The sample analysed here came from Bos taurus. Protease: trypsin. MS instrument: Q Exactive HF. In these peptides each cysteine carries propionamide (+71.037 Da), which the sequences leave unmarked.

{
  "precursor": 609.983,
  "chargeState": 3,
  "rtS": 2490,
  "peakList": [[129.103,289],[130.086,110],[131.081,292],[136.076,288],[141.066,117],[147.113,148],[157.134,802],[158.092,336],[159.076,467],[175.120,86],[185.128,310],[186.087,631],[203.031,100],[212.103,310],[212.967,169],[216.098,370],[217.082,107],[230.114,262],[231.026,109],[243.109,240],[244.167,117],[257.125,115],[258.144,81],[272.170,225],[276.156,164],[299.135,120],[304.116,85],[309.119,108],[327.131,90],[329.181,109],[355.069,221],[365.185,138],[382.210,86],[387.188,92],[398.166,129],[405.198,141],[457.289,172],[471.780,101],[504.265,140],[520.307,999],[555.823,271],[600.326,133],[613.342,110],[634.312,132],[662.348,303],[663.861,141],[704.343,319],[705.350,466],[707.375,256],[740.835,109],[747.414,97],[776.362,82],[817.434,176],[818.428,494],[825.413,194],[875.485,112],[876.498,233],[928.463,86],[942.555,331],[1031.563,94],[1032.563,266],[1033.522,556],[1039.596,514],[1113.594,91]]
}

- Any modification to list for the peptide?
  No, none.

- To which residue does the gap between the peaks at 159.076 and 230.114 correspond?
  That is a gap of 71.038, so it matches alanine (A) (residue mass 71.037).

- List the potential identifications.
  SAANASTDAPPFQLGKPR (confidence 99%)

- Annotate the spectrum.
  y(9) 2+ 520.307
y(9) 1039.596
b(2) 159.076
y(1)-NH3 158.092
y(8) 942.555
b(3)-H2O 212.103
a(2) 131.081
y(10) 2+ 555.823
b(3) 230.114
y(13) 2+ 707.375
y(2) 272.170
y(4) 457.289
y(12) 2+ 663.861
b(5)-NH3 398.166
b(2)-H2O 141.066
int(AAN) 257.125
y(11) 2+ 613.342
y(8) 2+ 471.780
b(4)-NH3 327.131
y(1) 175.120
int(STD) 304.116

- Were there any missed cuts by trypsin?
  None were missed.